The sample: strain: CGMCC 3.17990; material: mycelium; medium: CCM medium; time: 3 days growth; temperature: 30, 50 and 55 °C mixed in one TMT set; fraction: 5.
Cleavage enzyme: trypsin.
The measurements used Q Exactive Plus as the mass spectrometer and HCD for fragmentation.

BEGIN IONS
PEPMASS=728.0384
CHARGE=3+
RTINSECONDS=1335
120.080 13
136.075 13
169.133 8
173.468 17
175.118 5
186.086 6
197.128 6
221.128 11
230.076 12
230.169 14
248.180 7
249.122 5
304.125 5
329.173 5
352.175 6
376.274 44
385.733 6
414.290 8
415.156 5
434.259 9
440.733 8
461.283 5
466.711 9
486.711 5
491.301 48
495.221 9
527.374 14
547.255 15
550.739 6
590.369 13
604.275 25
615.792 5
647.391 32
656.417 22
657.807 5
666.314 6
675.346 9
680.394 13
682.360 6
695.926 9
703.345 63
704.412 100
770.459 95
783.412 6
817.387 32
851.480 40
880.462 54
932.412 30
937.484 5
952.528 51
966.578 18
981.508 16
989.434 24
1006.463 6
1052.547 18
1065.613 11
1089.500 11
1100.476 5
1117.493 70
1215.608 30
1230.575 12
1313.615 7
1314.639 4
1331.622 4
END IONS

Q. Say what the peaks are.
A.
- immonium F, 120.080
- int. GQ, 186.086
- int. TF-CO, 221.128
- int. ND, 230.076
- intact tag, 230.169
- int. TF, 249.122
- y1, 376.274
- int. NDGQ, 415.156
- y2, 491.301
- b3, 547.255
- y3, 590.369
- b4, 604.275
- y4, 647.391
- a5, 675.346
- b5, 703.345
- y5, 704.412
- b6, 817.387
- y6, 851.480
- b7, 932.412
- y7, 952.528
- b8, 989.434
- y8, 1065.613
- a9, 1089.500
- b9-NH3, 1100.476
- b9, 1117.493
- b10, 1230.575
- b11-H2O, 1313.615
- b11, 1331.622

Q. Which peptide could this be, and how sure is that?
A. (+229.16)-DSDGVNDGQITFGGVDK(+229.16) (prob. 99%)
Probable second peptide in the scan: (+229.16)-LALENPVYATPTGHELAR (3+, m/z 727.73): y1 175.118, b2 414.290, b3 527.374, b4 656.417, y6 682.360, b5 770.459, y7 783.412, y8 880.462, b7 966.578, y9 981.508, y10 1052.547, y11 1215.608